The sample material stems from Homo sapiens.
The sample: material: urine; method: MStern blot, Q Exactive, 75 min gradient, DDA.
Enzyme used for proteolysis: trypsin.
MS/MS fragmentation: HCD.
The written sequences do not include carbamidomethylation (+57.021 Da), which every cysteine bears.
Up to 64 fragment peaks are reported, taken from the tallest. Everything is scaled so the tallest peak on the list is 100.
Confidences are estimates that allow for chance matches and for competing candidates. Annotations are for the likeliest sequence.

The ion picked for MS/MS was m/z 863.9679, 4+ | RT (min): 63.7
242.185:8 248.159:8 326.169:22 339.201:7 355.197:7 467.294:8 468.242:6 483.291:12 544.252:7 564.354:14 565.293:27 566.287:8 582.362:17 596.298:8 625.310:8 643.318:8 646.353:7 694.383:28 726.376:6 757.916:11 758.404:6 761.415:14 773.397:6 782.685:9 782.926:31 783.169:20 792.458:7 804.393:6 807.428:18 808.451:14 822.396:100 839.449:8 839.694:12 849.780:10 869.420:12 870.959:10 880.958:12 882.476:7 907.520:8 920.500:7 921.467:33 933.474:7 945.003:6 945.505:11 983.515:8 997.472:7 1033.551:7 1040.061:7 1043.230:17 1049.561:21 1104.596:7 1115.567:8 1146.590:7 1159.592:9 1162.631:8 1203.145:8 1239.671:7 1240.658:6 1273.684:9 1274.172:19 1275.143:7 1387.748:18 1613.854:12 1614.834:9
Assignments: y2 +TK at 248.159 | y4 +GY at 468.242 | y5 +Q at 596.298 | y7 +PE at 822.396 | y8 +V at 921.467 | y9 +K at 1049.561 | y10 +I at 1162.631 | y13 +PGA at 1387.748 | y13++ at 694.383 | y15 +PE at 1613.854 | y15++ at 807.428 | y16++ +F at 880.958 | y17++ +K at 945.003 | y23++ at 1273.684 | y24+++ +V at 882.476 | y29+++ at 1043.230 | b3 +VPE at 326.169 | b8 at 808.451 | b9 +V at 907.520 | b14++ at 726.376 | b15++ +I at 782.926 | b17++ +KF at 920.500 | b18+++ +P at 646.353 | b19++ +E at 1033.551 | y7-H2O at 804.393 | int(IK) at 242.185 | int(PGAI) at 339.201 | int(PGSI) at 355.197 | int(PGAIK) at 467.294 | int(PGSIK) at 483.291 | int(PEPGAI) at 565.293 | int(PGSIKV) at 582.362 | y17++ isotope at 945.505
Best match: VPEPGSIKVPDQGFIKFPEPGAIKVPEQGYTK
Certainty: high, 99%
Modified residues: none; Elemental formula: C161H250N38O46; Explained intensity: 64%; Bond coverage: 16 of 31; Organism: Homo sapiens; Observed mass: 3451.842 Da; Residues whose order the peaks leave open: V1-E3, P4-K8, P10-F14, P20-A22, P26-E27, G29-Y30, T31-K32